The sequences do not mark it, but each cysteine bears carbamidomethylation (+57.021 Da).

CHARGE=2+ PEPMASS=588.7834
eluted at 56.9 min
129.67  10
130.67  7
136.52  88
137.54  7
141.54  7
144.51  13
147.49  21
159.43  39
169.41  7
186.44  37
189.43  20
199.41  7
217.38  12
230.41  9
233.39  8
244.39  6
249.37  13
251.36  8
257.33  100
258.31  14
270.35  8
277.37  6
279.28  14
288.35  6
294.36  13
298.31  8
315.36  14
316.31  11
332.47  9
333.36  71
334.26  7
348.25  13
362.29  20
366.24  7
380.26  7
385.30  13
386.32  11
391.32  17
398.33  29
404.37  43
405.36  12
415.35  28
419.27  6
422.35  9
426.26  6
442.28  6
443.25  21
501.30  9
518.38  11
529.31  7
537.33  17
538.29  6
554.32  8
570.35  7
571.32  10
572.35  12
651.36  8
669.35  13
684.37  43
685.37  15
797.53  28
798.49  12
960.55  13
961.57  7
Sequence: DTYLFDQFK
Certainty: almost certain
Lower-ranked matches: none in contention
Mods: none | Molecular formula: C56H77N11O17 | Intensity explained: 24% | Bonds covered: 6 of 8 | From protein: Uncharacterized protein (Tb08.5H5.480, Q57UJ2) | Residues: 256-264 | Species: Trypanosoma brucei | Precursor neutral mass: 1175.552 Da | Stretches of unproven order: D1-T2, F8-K9
Peak assignments: 217.38 (b2), 277.37 (y2-NH3), 294.36 (y2), 362.29 (b3-H2O), 380.26 (b3), 404.37 (y3-H2O), 405.36 (y3-H2O isotope), 422.35 (y3), 537.33 (y4), 538.29 (y4 isotope), 684.37 (y5), 685.37 (y5 isotope), 797.53 (y6), 798.49 (y6 isotope), 960.55 (y7), 961.57 (y7 isotope)

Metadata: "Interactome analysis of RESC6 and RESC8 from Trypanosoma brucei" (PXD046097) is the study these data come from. Organism of origin: Trypanosoma brucei. Conditions of this sample: strain: procyclic form 29-13; material: mitochondrial extract; extract: streptavidin pulldown of biotinylated proteins; genotype: RESC6-TurboID, RESC14 RNAi. The digest was prepared with trypsin. The fragmentation method was HCD, and the measurements were made on Orbitrap Fusion Lumos. Low-resolution MS/MS; allow 0.5 m/z on fragment masses.